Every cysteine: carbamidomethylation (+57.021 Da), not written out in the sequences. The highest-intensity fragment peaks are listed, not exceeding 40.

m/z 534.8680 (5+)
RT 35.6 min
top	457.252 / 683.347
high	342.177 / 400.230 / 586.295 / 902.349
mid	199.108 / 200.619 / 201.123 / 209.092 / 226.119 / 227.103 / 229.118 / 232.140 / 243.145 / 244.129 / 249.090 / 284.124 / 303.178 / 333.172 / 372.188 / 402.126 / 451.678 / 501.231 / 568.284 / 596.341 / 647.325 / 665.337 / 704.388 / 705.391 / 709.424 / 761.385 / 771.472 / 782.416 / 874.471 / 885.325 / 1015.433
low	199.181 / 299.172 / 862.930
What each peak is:
y2: 232.140
y3: 303.178
y4: 400.230
y4^2+: 200.619
y5: 457.252
y6: 586.295
y7: 683.347
y7^2+: 342.177
y8: 782.416
b2: 243.145
b3: 372.188
b4: 501.231
b8: 902.349
b8^2+: 451.678
b9: 1015.433
y6-H2O: 568.284
y7-H2O: 665.337
y7-H2O^2+: 333.172
b2-NH3: 226.119
b8-NH3: 885.325
int PE-CO: 199.108
int VT: 201.123
int PE-H2O: 209.092
int PE: 227.103
int DL: 229.118
int DK: 244.129
int TM(ox): 249.090
int PEG: 284.124
int N(deam)GND: 402.126
Candidate peptides:
#1 NKEEN(deam)GNDLIDKIGVTM(ox)VPEGPAGR	likely, 80%
#2 NKEENGN(deam)DLIDKIGVTM(ox)VPEGPAGR	long shot, 10%

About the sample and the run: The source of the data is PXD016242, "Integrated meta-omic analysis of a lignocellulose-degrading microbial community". Sample conditions: organism: SEM1b microbial consortium (Ruminiclostridium thermocellum, Coprothermobacter proteolyticus, Methanothermobacter thermautotrophicus and others); material: cells from culture; medium: spruce cellulose medium; time: 23 h. The proteins had been digested by trypsin. Instrument = Q Exactive; fragmentation = HCD.